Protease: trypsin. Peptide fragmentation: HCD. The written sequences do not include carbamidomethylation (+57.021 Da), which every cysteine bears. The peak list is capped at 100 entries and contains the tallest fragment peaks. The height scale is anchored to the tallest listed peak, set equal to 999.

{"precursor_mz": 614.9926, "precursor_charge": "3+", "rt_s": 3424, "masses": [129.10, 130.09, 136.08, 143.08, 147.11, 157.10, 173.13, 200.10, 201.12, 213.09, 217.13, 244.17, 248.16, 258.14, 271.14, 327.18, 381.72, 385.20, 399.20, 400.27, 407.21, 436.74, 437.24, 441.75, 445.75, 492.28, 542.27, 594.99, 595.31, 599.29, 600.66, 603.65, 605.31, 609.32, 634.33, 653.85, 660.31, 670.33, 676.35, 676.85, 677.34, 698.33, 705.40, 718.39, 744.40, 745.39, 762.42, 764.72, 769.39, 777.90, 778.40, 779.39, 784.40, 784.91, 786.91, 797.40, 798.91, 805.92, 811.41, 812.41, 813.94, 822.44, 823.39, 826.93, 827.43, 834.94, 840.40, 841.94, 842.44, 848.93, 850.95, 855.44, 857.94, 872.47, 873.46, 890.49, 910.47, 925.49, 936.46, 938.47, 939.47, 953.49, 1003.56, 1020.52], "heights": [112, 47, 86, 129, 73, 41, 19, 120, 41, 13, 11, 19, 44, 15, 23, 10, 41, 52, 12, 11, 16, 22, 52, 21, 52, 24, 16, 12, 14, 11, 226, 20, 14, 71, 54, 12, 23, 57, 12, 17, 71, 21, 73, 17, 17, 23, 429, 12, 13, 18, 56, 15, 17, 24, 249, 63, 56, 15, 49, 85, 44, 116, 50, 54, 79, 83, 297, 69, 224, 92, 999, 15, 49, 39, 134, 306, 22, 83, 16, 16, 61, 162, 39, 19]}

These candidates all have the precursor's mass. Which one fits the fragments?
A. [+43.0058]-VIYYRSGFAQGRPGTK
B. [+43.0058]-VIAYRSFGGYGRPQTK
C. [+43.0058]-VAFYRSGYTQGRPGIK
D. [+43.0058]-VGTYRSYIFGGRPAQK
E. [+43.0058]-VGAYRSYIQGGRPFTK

The answer is [+43.0058]-VGAYRSYIQGGRPFTK, option E.

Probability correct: 99%
Matched peaks:
y1 147.11
y2 248.16
y4 492.28
y6 705.40
y7 762.42
y7++ 381.72
y8 890.49
y8++ 445.75
y9 1003.56
y13++ 786.91
y14++ 822.44
y15++ 850.95
b1 143.08
b2 200.10
b3 271.14
b6 677.34
b7 840.40
b8 953.49
b12++ 676.35
b15++ 848.93
y1-H2O 129.10
y1-NH3 130.09
y7-H2O 744.40
y7-NH3 745.39
y8-H2O 872.47
y8-NH3 873.46
y8-H2O++ 436.74
y8-NH3++ 437.24
y13-NH3++ 778.40
y15-H2O++ 841.94
y15-NH3++ 842.44
b6-NH3 660.31
b7-NH3 823.39
b8-NH3 936.46
a7 812.41
a8 925.49
prec-NH3+++ 609.32
Imm-Y 136.08